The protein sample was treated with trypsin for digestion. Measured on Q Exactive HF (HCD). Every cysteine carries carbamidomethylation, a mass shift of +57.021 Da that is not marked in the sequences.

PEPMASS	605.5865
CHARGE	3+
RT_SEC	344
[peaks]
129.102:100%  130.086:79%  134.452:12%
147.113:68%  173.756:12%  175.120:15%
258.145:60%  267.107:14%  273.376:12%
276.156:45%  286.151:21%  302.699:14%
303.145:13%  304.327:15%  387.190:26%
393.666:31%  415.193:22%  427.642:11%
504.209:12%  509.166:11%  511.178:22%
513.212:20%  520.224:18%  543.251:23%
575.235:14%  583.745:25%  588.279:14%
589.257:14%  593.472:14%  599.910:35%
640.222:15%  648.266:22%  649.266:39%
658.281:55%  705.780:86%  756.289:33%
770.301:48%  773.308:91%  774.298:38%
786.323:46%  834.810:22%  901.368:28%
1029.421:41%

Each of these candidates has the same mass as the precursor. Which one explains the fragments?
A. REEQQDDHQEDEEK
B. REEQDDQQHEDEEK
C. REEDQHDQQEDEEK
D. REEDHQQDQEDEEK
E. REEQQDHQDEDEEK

The answer is B. b and y ions matched to peaks: 16 for A, 18 for B, 12 for C, 11 for D and 15 for E.

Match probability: 0.99
Interpreted peaks: y1 at 147.113, y2 at 276.156, y4 at 520.224, y5 at 649.266, y6 at 786.323, y6^2+ at 393.666, b2 at 286.151, b3 at 415.193, b4 at 543.251, b5 at 658.281, b6 at 773.308, b7 at 901.368, b8 at 1029.421, b9^2+ at 583.745, b10^2+ at 648.266, b11^2+ at 705.780, b12^2+ at 770.301, b13^2+ at 834.810, y1-H2O at 129.102, y1-NH3 at 130.086, y2-H2O at 258.145, y3-H2O at 387.190, y8-NH3^2+ at 513.212, b6-NH3 at 756.289, b9-NH3^2+ at 575.235, precursor-NH3^3+ at 599.910, int(HE) at 267.107, int(HEDE) at 511.178